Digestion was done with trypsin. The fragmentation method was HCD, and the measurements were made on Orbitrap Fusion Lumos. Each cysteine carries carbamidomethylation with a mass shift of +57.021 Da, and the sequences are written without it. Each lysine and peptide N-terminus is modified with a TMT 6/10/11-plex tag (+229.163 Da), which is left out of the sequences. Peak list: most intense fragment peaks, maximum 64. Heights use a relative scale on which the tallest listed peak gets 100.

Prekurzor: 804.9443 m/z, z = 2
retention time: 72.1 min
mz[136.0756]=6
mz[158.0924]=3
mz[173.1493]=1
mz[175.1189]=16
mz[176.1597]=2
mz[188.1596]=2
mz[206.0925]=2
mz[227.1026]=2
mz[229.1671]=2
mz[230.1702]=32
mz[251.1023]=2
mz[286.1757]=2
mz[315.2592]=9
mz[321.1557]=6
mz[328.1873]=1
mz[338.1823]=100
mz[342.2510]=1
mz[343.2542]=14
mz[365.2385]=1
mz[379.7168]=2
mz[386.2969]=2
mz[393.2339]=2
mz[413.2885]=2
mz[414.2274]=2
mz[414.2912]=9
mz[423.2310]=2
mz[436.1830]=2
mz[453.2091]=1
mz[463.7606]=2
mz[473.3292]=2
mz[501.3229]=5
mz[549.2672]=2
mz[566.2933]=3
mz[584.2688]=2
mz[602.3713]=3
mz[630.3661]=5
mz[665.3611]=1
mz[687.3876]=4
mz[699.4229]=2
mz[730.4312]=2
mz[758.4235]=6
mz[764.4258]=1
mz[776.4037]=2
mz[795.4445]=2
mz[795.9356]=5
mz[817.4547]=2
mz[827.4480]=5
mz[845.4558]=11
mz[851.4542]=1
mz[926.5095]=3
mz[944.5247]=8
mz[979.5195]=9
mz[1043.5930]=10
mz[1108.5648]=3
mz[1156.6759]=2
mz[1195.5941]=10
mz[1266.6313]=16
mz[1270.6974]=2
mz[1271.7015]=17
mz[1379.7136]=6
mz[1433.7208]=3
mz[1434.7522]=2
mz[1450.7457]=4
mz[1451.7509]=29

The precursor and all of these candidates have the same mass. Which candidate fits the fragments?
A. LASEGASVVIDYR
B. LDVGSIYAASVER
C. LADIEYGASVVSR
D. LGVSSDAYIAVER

Candidate A: LASEGASVVIDYR. b and y ions matched: 22 for A, 4 for B, 7 for C and 4 for D.

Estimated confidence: very strong, 99%
Annotation: 175.12 (y1+) | 338.18 (y2+) | 453.21 (y3+) | 566.29 (y4+) | 665.36 (y5+) | 764.43 (y6+) | 851.45 (y7+) | 979.52 (y9+) | 1108.56 (y10+) | 1195.59 (y11+) | 1266.63 (y12+) | 343.25 (b1+) | 414.29 (b2+) | 501.32 (b3+) | 630.37 (b4+) | 687.39 (b5+) | 758.42 (b6+) | 845.46 (b7+) | 944.52 (b8+) | 1043.59 (b9+) | 1156.68 (b10+) | 1271.70 (b11+) | 158.09 (y1-NH3+) | 321.16 (y2-NH3+) | 436.18 (y3-NH3+) | 549.27 (y4-NH3+) | 827.45 (b7-H2O+) | 926.51 (b8-H2O+) | 315.26 (a1+) | 386.30 (a2+) | 473.33 (a3+) | 602.37 (a4+) | 730.43 (a6+) | 817.45 (a7+) | 795.94 (parent-H2O++) | 286.18 (SVV internal) | 328.19 (VID internal) | 136.08 (immonium Y) | 230.17 (tag ion)